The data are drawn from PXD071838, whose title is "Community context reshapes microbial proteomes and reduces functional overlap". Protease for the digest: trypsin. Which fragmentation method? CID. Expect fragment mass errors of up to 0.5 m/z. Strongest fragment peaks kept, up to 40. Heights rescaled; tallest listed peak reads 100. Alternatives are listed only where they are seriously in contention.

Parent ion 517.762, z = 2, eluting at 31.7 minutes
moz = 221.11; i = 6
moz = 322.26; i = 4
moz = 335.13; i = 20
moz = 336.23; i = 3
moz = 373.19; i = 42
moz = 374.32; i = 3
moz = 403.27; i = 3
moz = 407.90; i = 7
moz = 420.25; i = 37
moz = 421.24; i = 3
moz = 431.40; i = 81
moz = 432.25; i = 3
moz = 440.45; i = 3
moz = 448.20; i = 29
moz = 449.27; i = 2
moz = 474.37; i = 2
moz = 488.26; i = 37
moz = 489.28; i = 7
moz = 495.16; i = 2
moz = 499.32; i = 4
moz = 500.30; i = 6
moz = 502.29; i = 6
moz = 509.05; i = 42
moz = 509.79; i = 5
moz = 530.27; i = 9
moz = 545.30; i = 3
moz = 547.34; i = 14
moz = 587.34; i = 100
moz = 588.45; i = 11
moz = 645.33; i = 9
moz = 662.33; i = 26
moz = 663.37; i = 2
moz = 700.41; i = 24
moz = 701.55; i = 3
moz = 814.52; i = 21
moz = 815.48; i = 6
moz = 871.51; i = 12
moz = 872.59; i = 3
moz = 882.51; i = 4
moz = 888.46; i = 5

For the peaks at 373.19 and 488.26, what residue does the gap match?
Gap 115.07: aspartate (D), residue mass 115.03.

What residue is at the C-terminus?
K = lysine.

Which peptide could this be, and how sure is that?
1) YGNIVDPEK 0.99

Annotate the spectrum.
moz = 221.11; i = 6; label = b2
moz = 322.26; i = 4; label = n/a
moz = 335.13; i = 20; label = b3
moz = 336.23; i = 3; label = n/a
moz = 373.19; i = 42; label = y3
moz = 374.32; i = 3; label = y3 13C
moz = 403.27; i = 3; label = n/a
moz = 407.90; i = 7; label = y7²⁺
moz = 420.25; i = 37; label = n/a
moz = 421.24; i = 3; label = n/a
moz = 431.40; i = 81; label = n/a
moz = 432.25; i = 3; label = n/a
moz = 440.45; i = 3; label = n/a
moz = 448.20; i = 29; label = b4
moz = 449.27; i = 2; label = b4 13C
moz = 474.37; i = 2; label = n/a
moz = 488.26; i = 37; label = y4
moz = 489.28; i = 7; label = y4 13C
moz = 495.16; i = 2; label = n/a
moz = 499.32; i = 4; label = n/a
moz = 500.30; i = 6; label = n/a
moz = 502.29; i = 6; label = n/a
moz = 509.05; i = 42; label = precursor-H2O²⁺
moz = 509.79; i = 5; label = n/a
moz = 530.27; i = 9; label = b5-NH3
moz = 545.30; i = 3; label = n/a
moz = 547.34; i = 14; label = b5
moz = 587.34; i = 100; label = y5
moz = 588.45; i = 11; label = y5 13C
moz = 645.33; i = 9; label = b6-NH3
moz = 662.33; i = 26; label = b6
moz = 663.37; i = 2; label = b6 13C
moz = 700.41; i = 24; label = y6
moz = 701.55; i = 3; label = y6 13C
moz = 814.52; i = 21; label = y7
moz = 815.48; i = 6; label = y7 13C
moz = 871.51; i = 12; label = y8
moz = 872.59; i = 3; label = y8 13C
moz = 882.51; i = 4; label = n/a
moz = 888.46; i = 5; label = b8

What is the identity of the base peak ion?
m/z 587.34 = y5; the last 5 residues (VDPEK), charge 1+.

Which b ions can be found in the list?
b2, b3, b4, b5, b6 and b8.

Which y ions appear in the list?
y3, y4, y5, y6, y7 and y8.